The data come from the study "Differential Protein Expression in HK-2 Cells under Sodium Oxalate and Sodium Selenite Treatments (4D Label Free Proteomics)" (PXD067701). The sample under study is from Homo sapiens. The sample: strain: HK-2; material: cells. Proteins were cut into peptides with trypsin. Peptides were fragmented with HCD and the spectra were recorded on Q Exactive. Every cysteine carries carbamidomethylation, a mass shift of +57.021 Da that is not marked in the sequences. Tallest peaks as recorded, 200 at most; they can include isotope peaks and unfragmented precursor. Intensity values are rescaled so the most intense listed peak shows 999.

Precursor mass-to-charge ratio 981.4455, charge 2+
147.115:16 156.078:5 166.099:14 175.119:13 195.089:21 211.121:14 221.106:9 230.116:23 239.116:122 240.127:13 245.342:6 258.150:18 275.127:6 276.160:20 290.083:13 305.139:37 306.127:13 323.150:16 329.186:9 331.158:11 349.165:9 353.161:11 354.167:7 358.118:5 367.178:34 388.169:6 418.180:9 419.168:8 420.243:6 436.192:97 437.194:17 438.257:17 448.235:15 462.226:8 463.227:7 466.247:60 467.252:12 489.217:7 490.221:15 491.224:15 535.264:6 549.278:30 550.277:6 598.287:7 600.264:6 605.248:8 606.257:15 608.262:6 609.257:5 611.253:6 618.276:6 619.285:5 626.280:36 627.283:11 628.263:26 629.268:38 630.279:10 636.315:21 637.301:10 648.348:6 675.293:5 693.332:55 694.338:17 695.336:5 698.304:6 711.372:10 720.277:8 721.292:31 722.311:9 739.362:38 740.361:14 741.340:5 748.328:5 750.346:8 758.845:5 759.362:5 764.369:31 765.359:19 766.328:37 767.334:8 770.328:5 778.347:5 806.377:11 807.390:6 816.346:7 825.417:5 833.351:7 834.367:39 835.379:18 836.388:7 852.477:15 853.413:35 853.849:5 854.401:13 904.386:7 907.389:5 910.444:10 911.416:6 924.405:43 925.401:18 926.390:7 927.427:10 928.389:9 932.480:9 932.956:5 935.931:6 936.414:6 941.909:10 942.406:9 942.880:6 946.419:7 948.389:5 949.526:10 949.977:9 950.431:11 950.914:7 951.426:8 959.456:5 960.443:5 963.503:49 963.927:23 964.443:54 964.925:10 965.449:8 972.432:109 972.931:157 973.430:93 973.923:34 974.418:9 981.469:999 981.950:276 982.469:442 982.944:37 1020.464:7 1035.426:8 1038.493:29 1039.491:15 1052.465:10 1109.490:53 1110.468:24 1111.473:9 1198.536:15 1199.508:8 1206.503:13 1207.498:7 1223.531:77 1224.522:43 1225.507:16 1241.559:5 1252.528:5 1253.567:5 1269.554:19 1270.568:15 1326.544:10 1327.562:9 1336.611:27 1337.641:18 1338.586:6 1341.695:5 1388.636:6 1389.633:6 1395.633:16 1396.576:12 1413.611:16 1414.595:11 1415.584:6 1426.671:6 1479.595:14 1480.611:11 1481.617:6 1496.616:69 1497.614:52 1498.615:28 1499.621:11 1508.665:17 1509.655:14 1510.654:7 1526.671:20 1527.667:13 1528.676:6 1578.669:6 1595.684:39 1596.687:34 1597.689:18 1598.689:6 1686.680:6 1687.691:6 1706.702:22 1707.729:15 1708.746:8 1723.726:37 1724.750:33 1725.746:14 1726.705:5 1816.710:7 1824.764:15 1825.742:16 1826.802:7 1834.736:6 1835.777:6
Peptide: HTQVCINGQCAGSICEK
Confidence: 99%
Competing matches: none
Modified residues: only the fixed ones
Calculated mass: 1960.8554 Da
Mass error: +10.7 ppm
Explained intensity: 32%
Bonds covered: 15 of 16
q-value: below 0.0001
Protein: Disintegrin and metalloproteinase domain-containing protein 10 (ADAM10, O14672)
Species: Homo sapiens
Stretches of unproven order: H1-T2
Peaks accounted for: 147.115 [y1] | 276.160 [y2] | 436.192 [y3] | 549.278 [y4] | 636.315 [y5] | 693.332 [y6] | 764.369 [y7] | 924.405 [y8] | 1052.465 [y9] | 1109.490 [y10] | 1223.531 [y11] | 1336.611 [y12] | 239.116 [b2] | 367.178 [b3] | 466.247 [b4] | 626.280 [b5] | 739.362 [b6] | 853.413 [b7] | 910.444 [b8] | 1038.493 [b9] | 1198.536 [b10] | 1269.554 [b11] | 1413.611 [b13] | 258.150 [y2-H2O] | 418.180 [y3-H2O] | 419.168 [y3-NH3] | 907.389 [y8-NH3] | 1035.426 [y9-NH3] | 1206.503 [y11-NH3] | 1578.669 [y14-NH3] | 221.106 [b2-H2O] | 349.165 [b3-H2O] | 448.235 [b4-H2O] | 608.262 [b5-H2O] | 609.257 [b5-NH3] | 1020.464 [b9-H2O] | 1252.528 [b11-NH3] | 1396.576 [b13-NH3] | 698.304 [b13-H2O²⁺] | 211.121 [a2] | 598.287 [a5] | 711.372 [a6] | 825.417 [a7] | 1241.559 [a11] | 972.432 [p-H2O²⁺] | 972.931 [p-NH3²⁺] | 230.116 [internal TQ] | 290.083 [internal CE] | 329.186 [internal TQV] | 388.169 [internal QVC] | 489.217 [internal TQVC] | 437.194 [y3+i] | 467.252 [b4+i] | 550.277 [y4+i] | 627.283 [b5+i] | 694.338 [y6+i] | 695.336 [y6+2i] | 740.361 [b6+i] | 925.401 [y8+i] | 973.430 [p-NH3²⁺+i] | 1039.491 [b9+i] | 1207.498 [y11-NH3+i] | 1270.568 [b11+i]